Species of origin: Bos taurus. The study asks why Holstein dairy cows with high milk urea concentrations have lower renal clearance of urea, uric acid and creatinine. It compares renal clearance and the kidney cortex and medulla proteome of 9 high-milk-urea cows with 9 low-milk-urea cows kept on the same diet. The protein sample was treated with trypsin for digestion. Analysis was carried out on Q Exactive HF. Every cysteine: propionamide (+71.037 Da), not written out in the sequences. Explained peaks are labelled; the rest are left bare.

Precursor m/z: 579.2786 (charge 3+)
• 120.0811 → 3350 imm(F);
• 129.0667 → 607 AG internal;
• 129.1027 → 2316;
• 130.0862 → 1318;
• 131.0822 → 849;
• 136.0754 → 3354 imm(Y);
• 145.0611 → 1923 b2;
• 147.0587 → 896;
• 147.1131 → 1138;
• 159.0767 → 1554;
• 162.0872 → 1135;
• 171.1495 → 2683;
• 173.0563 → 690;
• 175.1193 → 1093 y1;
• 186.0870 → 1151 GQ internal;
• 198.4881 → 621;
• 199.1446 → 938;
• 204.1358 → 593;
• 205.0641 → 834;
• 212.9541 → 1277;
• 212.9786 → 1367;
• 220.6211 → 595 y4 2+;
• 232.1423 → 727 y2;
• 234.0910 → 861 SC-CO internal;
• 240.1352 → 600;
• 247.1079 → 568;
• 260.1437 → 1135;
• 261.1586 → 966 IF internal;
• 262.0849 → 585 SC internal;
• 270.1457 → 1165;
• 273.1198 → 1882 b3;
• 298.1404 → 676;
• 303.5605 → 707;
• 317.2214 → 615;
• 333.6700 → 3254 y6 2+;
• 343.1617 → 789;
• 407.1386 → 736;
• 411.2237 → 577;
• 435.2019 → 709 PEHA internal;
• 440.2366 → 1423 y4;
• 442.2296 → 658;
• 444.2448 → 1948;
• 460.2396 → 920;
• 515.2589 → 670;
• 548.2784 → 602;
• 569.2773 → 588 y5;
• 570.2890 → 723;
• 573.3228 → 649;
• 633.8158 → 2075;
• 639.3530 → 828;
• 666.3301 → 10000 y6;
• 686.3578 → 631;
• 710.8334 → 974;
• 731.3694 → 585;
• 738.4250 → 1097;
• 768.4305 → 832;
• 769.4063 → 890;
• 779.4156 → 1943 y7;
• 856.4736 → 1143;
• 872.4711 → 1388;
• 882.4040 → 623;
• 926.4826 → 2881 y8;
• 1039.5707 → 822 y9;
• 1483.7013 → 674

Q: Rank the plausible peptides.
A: SGQYSCIFLPEHAGR - 99%